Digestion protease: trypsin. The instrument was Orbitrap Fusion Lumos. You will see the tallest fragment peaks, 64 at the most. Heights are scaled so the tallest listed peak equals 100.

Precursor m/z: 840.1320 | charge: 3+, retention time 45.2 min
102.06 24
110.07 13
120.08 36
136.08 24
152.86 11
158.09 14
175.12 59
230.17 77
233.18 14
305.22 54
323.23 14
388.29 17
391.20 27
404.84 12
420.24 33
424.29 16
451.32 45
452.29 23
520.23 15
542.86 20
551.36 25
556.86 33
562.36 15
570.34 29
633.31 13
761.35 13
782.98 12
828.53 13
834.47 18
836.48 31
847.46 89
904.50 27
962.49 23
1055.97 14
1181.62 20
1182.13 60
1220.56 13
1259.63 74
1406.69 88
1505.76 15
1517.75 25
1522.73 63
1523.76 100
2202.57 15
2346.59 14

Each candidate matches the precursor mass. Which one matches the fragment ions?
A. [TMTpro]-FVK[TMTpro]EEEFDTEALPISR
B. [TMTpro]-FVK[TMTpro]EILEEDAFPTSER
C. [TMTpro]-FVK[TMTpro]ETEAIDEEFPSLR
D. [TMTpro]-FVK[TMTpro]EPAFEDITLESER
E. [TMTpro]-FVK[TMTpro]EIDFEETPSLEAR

D = [TMTpro]-FVK[TMTpro]EPAFEDITLESER. Match counts for b and y ions: 5 for A, 6 for B, 5 for C, 10 for D and 5 for E.

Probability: 99%
Peak labels:
y7 847.46
y12 1406.69
y1 175.12
intact tag 305.22
imm F 120.08
b4^2 556.86
b9^2 836.48
y3 391.20
b2 551.36
y13-H2O 1517.75
imm E 102.06
b1 452.29
y8 962.49
p-NH3^3 834.47
a1 424.29
y1-NH3 158.09
y5 633.31